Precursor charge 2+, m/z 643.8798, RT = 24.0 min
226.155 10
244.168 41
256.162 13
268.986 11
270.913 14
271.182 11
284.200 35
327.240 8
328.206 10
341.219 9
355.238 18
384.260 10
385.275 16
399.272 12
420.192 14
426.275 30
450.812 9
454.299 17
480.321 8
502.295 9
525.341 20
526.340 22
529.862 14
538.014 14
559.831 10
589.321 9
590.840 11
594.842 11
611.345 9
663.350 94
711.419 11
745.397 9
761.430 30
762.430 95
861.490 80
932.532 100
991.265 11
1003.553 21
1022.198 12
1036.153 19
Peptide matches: {"VALAAVVGQPHPK": "99%"}
Mods: none
Chemical formula: C59H99N17O15
Theoretical neutral mass: 1285.7507 Da
Precursor mass error: -4.4 ppm
Matched intensity: 65%
Backbone bonds with an ion: 6 of 12
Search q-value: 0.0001
Species: Caulobacter vibrioides
Observed mass: 1285.745 Da
Order taken from the database: V1-L3, G8-H11, P12-K13
Peak labels: 244.168 y2 | 663.350 y6 | 762.430 y7 | 861.490 y8 | 932.532 y9 | 1003.553 y10 | 502.295 y10^2 | 284.200 b3 | 355.238 b4 | 426.275 b5 | 525.341 b6 | 226.155 y2-H2O | 589.321 y5-NH3 | 745.397 y7-NH3 | 327.240 a4 | 341.219 int AAVV

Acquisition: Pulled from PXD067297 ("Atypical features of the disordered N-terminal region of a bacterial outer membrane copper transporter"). Sample from Caulobacter vibrioides NA1000. Experimental condition: strain: NA1000; medium: PYE. The peptides come from proteins digested with trypsin. What were the spectra measured on? timsTOF Pro.